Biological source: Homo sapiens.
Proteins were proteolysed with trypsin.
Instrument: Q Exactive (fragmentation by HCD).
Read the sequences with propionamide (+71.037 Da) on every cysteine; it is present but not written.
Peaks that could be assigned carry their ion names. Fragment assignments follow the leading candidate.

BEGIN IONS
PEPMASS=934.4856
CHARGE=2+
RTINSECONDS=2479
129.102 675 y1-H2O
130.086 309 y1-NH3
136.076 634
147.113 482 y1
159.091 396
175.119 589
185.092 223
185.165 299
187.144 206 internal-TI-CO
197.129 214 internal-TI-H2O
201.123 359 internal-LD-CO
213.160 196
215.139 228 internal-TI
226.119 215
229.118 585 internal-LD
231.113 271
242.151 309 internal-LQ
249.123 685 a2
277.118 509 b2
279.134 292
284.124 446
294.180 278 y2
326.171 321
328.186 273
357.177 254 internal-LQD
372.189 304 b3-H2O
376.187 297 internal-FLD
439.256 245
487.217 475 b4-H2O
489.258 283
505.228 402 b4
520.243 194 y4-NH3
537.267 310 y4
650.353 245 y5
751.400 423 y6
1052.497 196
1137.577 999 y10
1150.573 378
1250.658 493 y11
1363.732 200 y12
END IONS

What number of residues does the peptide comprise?
Residues: 16.

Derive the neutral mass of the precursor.
1866.957 Da, calculated as (m/z − 1.00728) × 2.

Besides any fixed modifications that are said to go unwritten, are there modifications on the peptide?
Nope.

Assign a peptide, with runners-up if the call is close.
EFLDLLGDTITLQDFK
P(correct): 99%

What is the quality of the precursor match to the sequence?
Expected m/z 934.4880; deviation -2.6 ppm.

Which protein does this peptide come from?
Rap1 GTPase-activating protein 2 (RAP1GAP2, Q684P5), residues 289 to 304.

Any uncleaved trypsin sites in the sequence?
No, none.